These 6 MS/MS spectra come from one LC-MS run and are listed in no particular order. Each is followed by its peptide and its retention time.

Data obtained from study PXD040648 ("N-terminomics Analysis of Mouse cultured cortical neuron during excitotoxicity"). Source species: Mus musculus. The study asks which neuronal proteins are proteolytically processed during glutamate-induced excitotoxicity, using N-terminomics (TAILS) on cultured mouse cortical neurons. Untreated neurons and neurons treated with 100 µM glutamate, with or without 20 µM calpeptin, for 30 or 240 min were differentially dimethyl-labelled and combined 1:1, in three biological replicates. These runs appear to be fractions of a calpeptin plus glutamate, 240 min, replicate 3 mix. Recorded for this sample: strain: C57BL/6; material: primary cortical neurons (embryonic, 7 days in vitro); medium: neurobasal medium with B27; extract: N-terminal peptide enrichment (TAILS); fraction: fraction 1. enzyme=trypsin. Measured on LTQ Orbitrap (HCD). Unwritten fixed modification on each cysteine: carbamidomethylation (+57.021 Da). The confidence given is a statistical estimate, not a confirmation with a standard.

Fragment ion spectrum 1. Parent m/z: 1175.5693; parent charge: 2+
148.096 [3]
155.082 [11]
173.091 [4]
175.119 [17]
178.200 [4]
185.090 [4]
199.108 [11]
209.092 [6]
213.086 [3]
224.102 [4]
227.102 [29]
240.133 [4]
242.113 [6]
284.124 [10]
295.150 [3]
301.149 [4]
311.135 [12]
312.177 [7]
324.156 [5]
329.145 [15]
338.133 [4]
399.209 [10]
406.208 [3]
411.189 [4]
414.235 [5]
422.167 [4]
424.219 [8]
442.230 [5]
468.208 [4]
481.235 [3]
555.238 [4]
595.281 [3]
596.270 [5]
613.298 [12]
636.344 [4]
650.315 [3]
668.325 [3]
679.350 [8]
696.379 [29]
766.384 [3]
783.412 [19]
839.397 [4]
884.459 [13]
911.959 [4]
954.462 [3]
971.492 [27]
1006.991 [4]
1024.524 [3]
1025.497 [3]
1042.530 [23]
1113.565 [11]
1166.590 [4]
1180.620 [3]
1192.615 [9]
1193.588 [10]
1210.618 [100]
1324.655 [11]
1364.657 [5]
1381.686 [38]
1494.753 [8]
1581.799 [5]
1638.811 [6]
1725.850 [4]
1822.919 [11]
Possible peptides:
#1 ATEPEPSGSIGNPAASTSPSLSHR | 0.99
Peak annotations:
| m/z | ion |
|---|---|
| 175.119 | y1 |
| 312.177 | y2 |
| 399.209 | y3 |
| 696.379 | y6 |
| 783.412 | y7 |
| 884.459 | y8 |
| 971.492 | y9 |
| 1042.530 | y10 |
| 1113.565 | y11 |
| 1210.618 | y12 |
| 1324.655 | y13 |
| 1381.686 | y14 |
| 1494.753 | y15 |
| 1581.799 | y16 |
| 1638.811 | y17 |
| 1725.850 | y18 |
| 1822.919 | y19 |
| 911.959 | y19++ |
| 173.091 | b2 |
| 295.150 | y2-NH3 |
| 679.350 | y6-NH3 |
| 766.384 | y7-NH3 |
| 954.462 | y9-NH3 |
| 1024.524 | y10-H2O |
| 1025.497 | y10-NH3 |
| 1192.615 | y12-H2O |
| 1193.588 | y12-NH3 |
| 1364.657 | y14-NH3 |
| 155.082 | b2-H2O |
| 284.124 | b3-H2O |
| 185.090 | internal PS |
| 199.108 | internal EP-CO |
| 209.092 | internal EP-H2O |
| 224.102 | internal PSG-H2O |
| 227.102 | internal EP |
| 240.133 | internal PAA |
| 242.113 | internal PSG |
| 324.156 | internal PEP |
| 329.145 | internal PSGS |
| 411.189 | internal PEPS |
| 442.230 | internal PSGSI |
| 468.208 | internal PEPSG |
| 555.238 | internal PEPSGS |
Elution time: 95.7 minutes

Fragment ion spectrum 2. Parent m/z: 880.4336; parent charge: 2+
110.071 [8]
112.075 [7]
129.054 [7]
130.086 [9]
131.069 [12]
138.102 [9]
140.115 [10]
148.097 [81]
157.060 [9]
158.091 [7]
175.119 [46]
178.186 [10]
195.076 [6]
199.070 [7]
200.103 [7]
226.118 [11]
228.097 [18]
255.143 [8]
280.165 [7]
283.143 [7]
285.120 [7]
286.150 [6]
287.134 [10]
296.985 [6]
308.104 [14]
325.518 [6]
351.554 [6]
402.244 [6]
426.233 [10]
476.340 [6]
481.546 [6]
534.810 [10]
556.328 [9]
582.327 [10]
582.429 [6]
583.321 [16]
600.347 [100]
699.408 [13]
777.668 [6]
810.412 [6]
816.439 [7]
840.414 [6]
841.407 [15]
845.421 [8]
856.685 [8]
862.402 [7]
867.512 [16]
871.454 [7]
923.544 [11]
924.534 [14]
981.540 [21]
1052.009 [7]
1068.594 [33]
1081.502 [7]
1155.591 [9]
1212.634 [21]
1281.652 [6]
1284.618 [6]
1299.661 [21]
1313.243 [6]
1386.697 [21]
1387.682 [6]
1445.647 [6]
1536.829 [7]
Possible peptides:
#1 SSAQSSGSSGGPAVPTVQR | 0.99
Peak annotations:
| m/z | ion |
|---|---|
| 175.119 | y1 |
| 402.244 | y3 |
| 600.347 | y5 |
| 699.408 | y6 |
| 867.512 | y8 |
| 924.534 | y9 |
| 981.540 | y10 |
| 1068.594 | y11 |
| 1155.591 | y12 |
| 1212.634 | y13 |
| 1299.661 | y14 |
| 1386.697 | y15 |
| 158.091 | y1-NH3 |
| 286.150 | y2-NH3 |
| 582.327 | y5-H2O |
| 583.321 | y5-NH3 |
| 1281.652 | y14-H2O |
| 157.060 | b2-H2O |
| 228.097 | b3-H2O |
| 200.103 | internal AQ |
| 226.118 | internal GPA |
| 287.134 | internal SAQ |
| 426.233 | internal PTVQ |
Elution time: 61.5 minutes

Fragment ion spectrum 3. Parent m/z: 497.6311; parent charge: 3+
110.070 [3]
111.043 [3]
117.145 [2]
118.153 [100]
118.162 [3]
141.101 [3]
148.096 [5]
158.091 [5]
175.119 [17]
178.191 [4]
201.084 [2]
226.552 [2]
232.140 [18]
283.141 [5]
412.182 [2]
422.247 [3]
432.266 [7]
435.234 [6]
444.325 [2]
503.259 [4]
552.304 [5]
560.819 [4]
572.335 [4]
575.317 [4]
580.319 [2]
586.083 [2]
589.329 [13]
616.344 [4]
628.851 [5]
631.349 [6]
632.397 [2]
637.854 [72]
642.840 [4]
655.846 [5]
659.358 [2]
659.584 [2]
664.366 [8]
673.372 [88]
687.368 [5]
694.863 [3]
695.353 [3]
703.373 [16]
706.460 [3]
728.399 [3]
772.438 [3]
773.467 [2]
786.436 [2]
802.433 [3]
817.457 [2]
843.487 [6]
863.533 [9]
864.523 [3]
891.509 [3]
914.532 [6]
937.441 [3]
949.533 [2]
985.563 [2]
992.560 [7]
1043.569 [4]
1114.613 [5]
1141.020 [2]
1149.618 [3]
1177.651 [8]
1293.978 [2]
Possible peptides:
#1 (me2+4)-LAPGQEK(me2+4)SLAAEGR | 0.90
Peak annotations:
| m/z | ion |
|---|---|
| 175.119 | y1 |
| 232.140 | y2 |
| 503.259 | y5 |
| 616.344 | y6 |
| 703.373 | y7 |
| 863.533 | y8 |
| 432.266 | y8++ |
| 992.560 | y9 |
| 560.819 | y10++ |
| 1177.651 | y11 |
| 589.329 | y11++ |
| 637.854 | y12++ |
| 673.372 | y13++ |
| 158.091 | y1-NH3 |
| 552.304 | y10-NH3++ |
| 580.319 | y11-H2O++ |
| 628.851 | y12-H2O++ |
| 664.366 | y13-H2O++ |
| 118.153 | a1 |
| 283.141 | internal PGQ |
| 412.182 | internal PGQE |
| 572.335 | internal PGQEK(me2+4) |
Elution time: 36.0 minutes

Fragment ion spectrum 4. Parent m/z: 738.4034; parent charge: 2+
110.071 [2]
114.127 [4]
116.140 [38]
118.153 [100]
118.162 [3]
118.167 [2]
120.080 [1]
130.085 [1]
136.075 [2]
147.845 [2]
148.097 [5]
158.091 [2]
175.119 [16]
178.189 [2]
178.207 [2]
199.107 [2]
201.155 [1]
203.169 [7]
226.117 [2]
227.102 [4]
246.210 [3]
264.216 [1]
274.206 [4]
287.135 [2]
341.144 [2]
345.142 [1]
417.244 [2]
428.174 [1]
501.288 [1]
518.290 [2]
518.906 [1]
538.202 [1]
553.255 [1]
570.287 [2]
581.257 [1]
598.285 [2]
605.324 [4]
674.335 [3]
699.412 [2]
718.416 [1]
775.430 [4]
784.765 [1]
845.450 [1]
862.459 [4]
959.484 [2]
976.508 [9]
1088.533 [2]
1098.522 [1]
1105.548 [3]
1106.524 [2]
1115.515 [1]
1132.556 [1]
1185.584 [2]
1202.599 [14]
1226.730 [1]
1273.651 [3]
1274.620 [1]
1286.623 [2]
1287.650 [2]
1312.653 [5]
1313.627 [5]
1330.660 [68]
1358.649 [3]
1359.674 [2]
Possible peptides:
#1 (me2+4)-LGAPENSGISTLER | 0.90
Peak annotations:
| m/z | ion |
|---|---|
| 175.119 | y1 |
| 417.244 | y3 |
| 518.290 | y4 |
| 605.324 | y5 |
| 718.416 | y6 |
| 775.430 | y7 |
| 862.459 | y8 |
| 976.508 | y9 |
| 1105.548 | y10 |
| 1202.599 | y11 |
| 1273.651 | y12 |
| 1330.660 | y13 |
| 203.169 | b2 |
| 274.206 | b3 |
| 158.091 | y1-NH3 |
| 287.135 | y2-NH3 |
| 959.484 | y9-NH3 |
| 1088.533 | y10-NH3 |
| 1185.584 | y11-NH3 |
| 1312.653 | y13-H2O |
| 1313.627 | y13-NH3 |
| 118.153 | a1 |
| 246.210 | a3 |
| 199.107 | internal PE-CO |
| 226.117 | internal GAP |
| 227.102 | internal PE |
| 341.144 | internal PEN |
| 428.174 | internal PENS |
| 598.285 | internal PENSGI |
Elution time: 63.6 minutes

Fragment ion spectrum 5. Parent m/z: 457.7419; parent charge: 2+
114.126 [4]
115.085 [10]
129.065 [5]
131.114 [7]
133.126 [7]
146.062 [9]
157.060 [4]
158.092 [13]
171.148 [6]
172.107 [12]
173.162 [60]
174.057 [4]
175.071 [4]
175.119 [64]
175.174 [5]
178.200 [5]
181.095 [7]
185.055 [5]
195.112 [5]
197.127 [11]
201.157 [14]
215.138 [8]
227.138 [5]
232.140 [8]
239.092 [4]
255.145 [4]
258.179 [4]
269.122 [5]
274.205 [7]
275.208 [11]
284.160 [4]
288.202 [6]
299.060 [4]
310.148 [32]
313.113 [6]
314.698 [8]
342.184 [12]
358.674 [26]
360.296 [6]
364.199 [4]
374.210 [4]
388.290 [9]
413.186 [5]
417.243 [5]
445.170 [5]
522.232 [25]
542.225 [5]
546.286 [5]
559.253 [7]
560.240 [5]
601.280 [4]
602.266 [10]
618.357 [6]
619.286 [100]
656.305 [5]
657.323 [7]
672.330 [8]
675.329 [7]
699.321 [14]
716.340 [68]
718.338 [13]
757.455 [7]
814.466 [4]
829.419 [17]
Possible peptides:
#1 (me2)-GLPPSMER | 0.90
Peak annotations:
| m/z | ion |
|---|---|
| 175.119 | y1 |
| 522.232 | y4 |
| 619.286 | y5 |
| 310.148 | y5++ |
| 716.340 | y6 |
| 358.674 | y6++ |
| 829.419 | y7 |
| 158.092 | y1-NH3 |
| 601.280 | y5-H2O |
| 602.266 | y5-NH3 |
| 171.148 | a2 |
| 195.112 | internal PP |
| 413.186 | internal PPSM |
| 542.225 | internal PPSME |
Elution time: 41.2 minutes

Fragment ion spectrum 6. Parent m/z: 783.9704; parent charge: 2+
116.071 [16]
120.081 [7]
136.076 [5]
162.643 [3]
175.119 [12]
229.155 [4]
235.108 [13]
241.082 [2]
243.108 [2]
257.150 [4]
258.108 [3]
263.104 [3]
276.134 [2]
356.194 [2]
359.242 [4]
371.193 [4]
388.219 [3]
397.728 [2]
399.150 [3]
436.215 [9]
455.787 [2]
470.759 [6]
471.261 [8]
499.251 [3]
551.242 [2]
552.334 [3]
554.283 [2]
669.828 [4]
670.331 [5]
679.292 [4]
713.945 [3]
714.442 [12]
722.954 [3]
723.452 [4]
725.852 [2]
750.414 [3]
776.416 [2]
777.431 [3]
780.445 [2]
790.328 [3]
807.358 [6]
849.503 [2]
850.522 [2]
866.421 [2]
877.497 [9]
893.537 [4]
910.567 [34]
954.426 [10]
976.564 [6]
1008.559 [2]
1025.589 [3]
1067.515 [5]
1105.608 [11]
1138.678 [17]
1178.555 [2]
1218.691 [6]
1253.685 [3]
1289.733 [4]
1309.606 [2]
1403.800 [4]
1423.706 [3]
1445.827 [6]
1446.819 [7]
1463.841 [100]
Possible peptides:
#1 (me2+4)-APLDLDK(me2+4)YVEIAR | 0.90
Peak annotations:
| m/z | ion |
|---|---|
| 175.119 | y1 |
| 359.242 | y3 |
| 750.414 | y6 |
| 910.567 | y7 |
| 455.787 | y7++ |
| 1025.589 | y8 |
| 1138.678 | y9 |
| 1463.841 | y12 |
| 471.261 | y4-NH3 |
| 893.537 | y7-NH3 |
| 1008.559 | y8-NH3 |
| 1445.827 | y12-H2O |
| 1446.819 | y12-NH3 |
| 552.334 | internal LDK(me2+4)Y |
| 554.283 | internal PLDLD |
| 136.076 | immonium Y |
Elution time: 89.6 minutes